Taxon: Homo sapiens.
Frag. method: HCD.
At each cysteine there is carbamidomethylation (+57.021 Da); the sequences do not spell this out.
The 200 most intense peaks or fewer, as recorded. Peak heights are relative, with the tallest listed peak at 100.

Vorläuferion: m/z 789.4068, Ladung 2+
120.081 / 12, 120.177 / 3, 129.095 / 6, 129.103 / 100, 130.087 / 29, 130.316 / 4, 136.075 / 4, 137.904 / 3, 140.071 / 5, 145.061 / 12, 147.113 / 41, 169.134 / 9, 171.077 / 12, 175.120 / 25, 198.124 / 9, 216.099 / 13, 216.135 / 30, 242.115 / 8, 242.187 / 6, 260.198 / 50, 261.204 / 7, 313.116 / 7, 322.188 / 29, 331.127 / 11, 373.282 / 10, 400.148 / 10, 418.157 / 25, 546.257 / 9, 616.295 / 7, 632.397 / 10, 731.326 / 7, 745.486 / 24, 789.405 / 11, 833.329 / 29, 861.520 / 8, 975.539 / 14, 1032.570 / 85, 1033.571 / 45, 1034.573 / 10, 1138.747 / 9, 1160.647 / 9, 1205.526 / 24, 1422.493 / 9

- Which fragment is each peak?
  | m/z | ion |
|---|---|
| 147.11 | y1+ +K |
| 260.20 | y2+ +L |
| 373.28 | y3+ +I |
| 632.40 | y6+ +STA |
| 745.49 | y7+ +L |
| 975.54 | y9+ +DD |
| 1032.57 | y10+ +G |
| 1160.65 | y11+ +K |
| 145.06 | b2+ +SG |
| 216.10 | b3+ +A |
| 331.13 | b4+ +D |
| 418.16 | b5+ +S |
| 546.26 | b6+ +K |
| 833.33 | b9+ +GDD |
| 1205.53 | b13+ |
| 129.10 | y1-H2O+ |
| 130.09 | y1-NH3+ |
| 242.19 | y2-H2O+ |
| 313.12 | b4-H2O+ |
| 400.15 | b5-H2O+ |
| 789.41 | prec++ |
| 198.12 | int(SK-H2O) |
| 216.14 | int(SK) |
| 261.20 | y2+ isotope |
| 1033.57 | y10+ isotope |
| 1034.57 | y10+ 2nd isotope |

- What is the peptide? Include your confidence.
  SGADSKGDDLSTAILK - firm